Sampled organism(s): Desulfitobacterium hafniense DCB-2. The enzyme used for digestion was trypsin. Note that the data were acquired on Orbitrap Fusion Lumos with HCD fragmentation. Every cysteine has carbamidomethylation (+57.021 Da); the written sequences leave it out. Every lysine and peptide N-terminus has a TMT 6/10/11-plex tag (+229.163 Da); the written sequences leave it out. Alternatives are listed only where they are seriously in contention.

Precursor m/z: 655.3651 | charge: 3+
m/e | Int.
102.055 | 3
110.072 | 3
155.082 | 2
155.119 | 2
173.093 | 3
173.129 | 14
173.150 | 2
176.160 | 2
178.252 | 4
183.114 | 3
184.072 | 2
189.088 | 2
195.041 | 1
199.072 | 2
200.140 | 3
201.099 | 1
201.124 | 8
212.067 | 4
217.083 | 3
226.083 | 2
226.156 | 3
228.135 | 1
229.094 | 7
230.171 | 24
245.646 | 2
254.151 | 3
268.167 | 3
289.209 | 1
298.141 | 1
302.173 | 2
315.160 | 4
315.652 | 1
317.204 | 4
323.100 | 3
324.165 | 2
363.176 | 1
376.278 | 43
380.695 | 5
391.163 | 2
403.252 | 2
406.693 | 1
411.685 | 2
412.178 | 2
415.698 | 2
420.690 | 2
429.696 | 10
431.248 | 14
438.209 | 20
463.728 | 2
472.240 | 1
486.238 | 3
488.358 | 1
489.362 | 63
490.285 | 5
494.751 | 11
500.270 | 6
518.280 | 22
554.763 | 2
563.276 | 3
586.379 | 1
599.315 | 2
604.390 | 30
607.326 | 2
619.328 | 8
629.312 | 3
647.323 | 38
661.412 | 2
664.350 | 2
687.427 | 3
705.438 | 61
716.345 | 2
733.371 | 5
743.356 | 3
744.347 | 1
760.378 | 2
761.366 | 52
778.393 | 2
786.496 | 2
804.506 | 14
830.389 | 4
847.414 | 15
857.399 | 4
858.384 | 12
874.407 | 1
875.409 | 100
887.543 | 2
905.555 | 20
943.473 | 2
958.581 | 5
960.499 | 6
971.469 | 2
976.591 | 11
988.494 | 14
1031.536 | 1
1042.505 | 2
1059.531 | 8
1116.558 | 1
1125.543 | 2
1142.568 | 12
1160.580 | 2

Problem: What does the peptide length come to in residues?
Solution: The peptide is 14 residues long.

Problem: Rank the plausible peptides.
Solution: SNSENNLATVTDLK (99%)

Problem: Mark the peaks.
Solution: 376.278 is y1, 489.362 is y2, 604.390 is y3, 705.438 is y4, 804.506 is y5, 905.555 is y6, 976.591 is y7, 317.204 is b1, 431.248 is b2, 518.280 is b3, 647.323 is b4, 761.366 is b5, 875.409 is b6, 988.494 is b7, 1059.531 is b8, 1160.580 is b9, 586.379 is y3-H2O, 687.427 is y4-H2O, 786.496 is y5-H2O, 887.543 is y6-H2O, 958.581 is y7-H2O, 500.270 is b3-H2O, 629.312 is b4-H2O, 743.356 is b5-H2O, 744.347 is b5-NH3, 857.399 is b6-H2O, 858.384 is b6-NH3, 971.469 is b7-NH3, 1042.505 is b8-NH3, 1142.568 is b9-H2O, 289.209 is a1, 403.252 is a2, 490.285 is a3, 619.328 is a4, 733.371 is a5, 847.414 is a6, 960.499 is a7, 1031.536 is a8, 155.082 is internal-AT-H2O, 173.093 is internal-AT, 173.129 is internal-TV-CO, 183.114 is internal-TV-H2O, 189.088 is internal-SE-CO, 199.072 is internal-SE-H2O, 200.140 is internal-NL-CO, 201.099 is internal-NN-CO, 201.124 is internal-TV, 217.083 is internal-SE, 228.135 is internal-NL, 229.094 is internal-NN, 302.173 is internal-TVT, 102.055 is immonium E, 230.171 is intact tag

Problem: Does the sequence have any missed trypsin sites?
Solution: None were missed.

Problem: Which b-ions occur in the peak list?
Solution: b1, b2, b3, b4, b5, b6, b7, b8 and b9.